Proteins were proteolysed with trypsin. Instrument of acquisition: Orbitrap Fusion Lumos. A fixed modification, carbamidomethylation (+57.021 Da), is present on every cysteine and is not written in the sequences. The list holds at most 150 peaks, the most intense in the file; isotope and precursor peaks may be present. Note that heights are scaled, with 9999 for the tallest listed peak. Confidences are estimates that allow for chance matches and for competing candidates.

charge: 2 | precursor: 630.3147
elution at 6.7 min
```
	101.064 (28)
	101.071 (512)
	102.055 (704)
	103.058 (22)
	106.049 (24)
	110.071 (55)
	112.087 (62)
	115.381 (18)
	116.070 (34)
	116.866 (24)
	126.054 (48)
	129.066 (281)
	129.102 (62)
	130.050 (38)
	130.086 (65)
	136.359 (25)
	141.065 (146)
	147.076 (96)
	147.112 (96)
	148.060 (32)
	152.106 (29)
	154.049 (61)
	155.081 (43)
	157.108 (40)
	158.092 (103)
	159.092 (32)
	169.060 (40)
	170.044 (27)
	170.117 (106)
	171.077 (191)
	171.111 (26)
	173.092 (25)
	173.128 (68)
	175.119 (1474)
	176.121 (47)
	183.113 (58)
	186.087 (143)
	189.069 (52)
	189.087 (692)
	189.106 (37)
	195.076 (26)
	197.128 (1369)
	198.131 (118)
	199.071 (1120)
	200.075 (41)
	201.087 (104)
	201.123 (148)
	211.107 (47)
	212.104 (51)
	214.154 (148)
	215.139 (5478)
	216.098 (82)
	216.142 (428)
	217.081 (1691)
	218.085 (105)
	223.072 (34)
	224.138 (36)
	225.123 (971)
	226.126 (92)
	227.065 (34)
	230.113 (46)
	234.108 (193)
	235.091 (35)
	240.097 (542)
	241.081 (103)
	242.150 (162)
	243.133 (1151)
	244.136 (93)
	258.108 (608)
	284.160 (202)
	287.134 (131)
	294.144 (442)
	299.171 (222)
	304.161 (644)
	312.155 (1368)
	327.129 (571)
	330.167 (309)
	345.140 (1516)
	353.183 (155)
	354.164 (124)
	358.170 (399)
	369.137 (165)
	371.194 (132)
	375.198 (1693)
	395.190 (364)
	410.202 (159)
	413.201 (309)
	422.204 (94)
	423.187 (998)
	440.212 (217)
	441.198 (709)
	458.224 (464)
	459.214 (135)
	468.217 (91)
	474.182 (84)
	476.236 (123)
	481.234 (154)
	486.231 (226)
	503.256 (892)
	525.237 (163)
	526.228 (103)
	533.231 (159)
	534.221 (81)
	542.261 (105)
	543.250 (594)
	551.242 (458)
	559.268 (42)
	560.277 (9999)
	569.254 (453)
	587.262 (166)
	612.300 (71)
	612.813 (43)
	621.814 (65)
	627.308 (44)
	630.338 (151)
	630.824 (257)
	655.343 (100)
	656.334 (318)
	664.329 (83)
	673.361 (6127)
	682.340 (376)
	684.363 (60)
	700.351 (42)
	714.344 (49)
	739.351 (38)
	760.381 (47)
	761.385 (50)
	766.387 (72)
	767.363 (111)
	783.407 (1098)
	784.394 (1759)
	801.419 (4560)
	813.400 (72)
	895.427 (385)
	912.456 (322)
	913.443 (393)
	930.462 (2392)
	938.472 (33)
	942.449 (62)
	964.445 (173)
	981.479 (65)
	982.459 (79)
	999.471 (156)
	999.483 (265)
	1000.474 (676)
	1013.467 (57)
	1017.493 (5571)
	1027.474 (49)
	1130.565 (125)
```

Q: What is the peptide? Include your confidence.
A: {"ELSEQLGQAER": "almost certain"}

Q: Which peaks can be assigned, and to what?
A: Q immonium 101.07, a1 102.06, a1 13C 103.06, R-NH3 immonium 112.09, y1-H2O 157.11, y1-NH3 158.09, internal LG 171.11, internal AE-CO 173.09, internal LS-CO 173.13, y1 175.12, y1 13C 176.12, internal LS-H2O 183.11, internal GQ 186.09, internal SE-CO 189.09, internal SE-H2O 199.07, internal SE-H2O 13C 200.08, internal AE 201.09, internal LS 201.12, internal QL-CO 214.15, a2 215.14, a2 13C 216.14, internal SE 217.08, internal SE 13C 218.09, b2-H2O 225.12, b2-H2O 13C 226.13, internal EQ-CO 230.11, internal EQ-H2O 240.10, internal QL 242.15, b2 243.13, b2 13C 244.14, internal EQ 258.11, y2-NH3 287.13, internal QLG 299.17, y2 304.16, b3-H2O 312.16, internal SEQ-H2O 327.13, b3 330.17, internal SEQ 345.14, internal EQL-H2O 353.18, y3-NH3 358.17, internal EQL 371.19, y3 375.20, b4-H2O 441.20, internal LSEQ 458.22, y4-NH3 486.23, y4 503.26, y5-H2O 542.26, y5-NH3 543.25, a5 559.27, y5 560.28, b5-H2O 569.25, b5 587.26, y6-NH3 656.33, y6 673.36, b6-H2O 682.34, b6 700.35, y7-H2O 783.41, y7-NH3 784.39, y7 801.42, y8-H2O 912.46, y8-NH3 913.44, y8 930.46, y9-H2O 999.48, y9-NH3 1000.47, y9 1017.49

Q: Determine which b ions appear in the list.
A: b2, b3, b5 and b6.

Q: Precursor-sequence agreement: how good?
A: The calculated m/z is 630.3149, so the error is -0.4 ppm.